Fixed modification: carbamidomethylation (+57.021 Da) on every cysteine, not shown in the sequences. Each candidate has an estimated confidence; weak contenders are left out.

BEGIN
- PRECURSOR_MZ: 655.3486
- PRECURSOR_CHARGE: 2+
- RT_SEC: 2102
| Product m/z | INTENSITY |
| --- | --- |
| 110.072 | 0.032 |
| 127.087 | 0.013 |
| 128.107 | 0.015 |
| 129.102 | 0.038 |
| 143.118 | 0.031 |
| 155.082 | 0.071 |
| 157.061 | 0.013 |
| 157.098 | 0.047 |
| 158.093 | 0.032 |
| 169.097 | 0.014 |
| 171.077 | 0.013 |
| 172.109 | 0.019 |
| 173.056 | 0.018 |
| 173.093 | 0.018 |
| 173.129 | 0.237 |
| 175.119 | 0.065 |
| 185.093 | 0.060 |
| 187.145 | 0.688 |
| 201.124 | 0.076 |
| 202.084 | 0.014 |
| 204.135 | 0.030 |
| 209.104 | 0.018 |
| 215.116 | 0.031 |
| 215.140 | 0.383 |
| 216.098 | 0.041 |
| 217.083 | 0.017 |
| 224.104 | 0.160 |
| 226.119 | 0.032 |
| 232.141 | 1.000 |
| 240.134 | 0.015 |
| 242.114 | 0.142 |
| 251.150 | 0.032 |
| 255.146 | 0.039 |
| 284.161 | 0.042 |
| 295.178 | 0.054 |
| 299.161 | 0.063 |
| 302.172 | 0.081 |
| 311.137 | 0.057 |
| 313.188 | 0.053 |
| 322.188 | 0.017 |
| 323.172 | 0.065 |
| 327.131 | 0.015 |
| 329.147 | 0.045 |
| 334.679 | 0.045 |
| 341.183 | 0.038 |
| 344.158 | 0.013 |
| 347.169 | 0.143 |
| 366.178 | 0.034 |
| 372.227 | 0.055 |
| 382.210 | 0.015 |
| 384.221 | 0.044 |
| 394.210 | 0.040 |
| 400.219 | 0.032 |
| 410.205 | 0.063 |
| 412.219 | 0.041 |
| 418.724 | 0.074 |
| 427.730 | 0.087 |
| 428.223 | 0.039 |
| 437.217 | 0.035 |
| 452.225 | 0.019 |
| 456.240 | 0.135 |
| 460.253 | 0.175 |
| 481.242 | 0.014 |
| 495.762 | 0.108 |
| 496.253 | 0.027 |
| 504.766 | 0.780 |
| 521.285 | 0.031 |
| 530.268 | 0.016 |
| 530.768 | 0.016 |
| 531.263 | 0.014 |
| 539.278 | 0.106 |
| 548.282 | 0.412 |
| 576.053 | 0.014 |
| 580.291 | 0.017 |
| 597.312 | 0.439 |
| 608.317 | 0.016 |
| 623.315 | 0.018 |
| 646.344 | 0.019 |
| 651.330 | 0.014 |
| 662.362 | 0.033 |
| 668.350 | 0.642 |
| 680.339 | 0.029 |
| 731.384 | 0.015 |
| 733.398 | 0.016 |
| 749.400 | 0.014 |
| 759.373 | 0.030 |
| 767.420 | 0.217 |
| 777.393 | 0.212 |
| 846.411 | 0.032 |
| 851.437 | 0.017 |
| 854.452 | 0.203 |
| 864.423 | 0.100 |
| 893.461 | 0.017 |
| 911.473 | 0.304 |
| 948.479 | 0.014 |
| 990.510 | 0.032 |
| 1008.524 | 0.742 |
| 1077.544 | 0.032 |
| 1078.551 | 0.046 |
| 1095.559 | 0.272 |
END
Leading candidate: TLSPGSVAHLDGR (0.99)
Monoisotopic mass: 1308.6786 Da
Matched intensity: 83%
Bonds covered: 11 of 12
Protein's organism: Homo sapiens
Measured neutral mass: 1308.683 Da
Order not fixed by the main ion series: T1-L2
Fragment annotation: {"175.119": "y1", "232.141": "y2", "347.169": "y3", "460.253": "y4", "597.312": "y5", "668.350": "y6", "334.679": "y6^2", "767.420": "y7", "854.452": "y8", "427.730": "y8^2", "911.473": "y9", "1008.524": "y10", "504.766": "y10^2", "1095.559": "y11", "548.282": "y11^2", "215.140": "b2", "302.172": "b3", "1078.551": "b11", "158.093": "y1-NH3", "215.116": "y2-NH3", "580.291": "y5-NH3", "418.724": "y8-H2O^2", "893.461": "y9-H2O", "990.510": "y10-H2O", "495.762": "y10-H2O^2", "496.253": "y10-NH3^2", "1077.544": "y11-H2O", "539.278": "y11-H2O^2", "284.161": "b3-H2O", "187.145": "a2", "646.344": "prec-H2O^2", "127.087": "int(PG-CO)", "155.082": "int(PG)", "157.098": "int(SP-CO)", "173.056": "int(DG)", "173.129": "int(LS-CO)", "185.093": "int(SP)", "201.124": "int(LS)", "209.104": "int(AH)", "224.104": "int(SPG-H2O)", "242.114": "int(SPG)", "251.150": "int(HL)", "322.188": "int(AHL)", "329.147": "int(SPGS)", "341.183": "int(PGSV)", "366.178": "int(HLD)", "412.219": "int(PGSVA)", "437.217": "int(AHLD)", "110.072": "immonium H"}

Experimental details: Species of origin: Homo sapiens. Peptide fragmentation: HCD.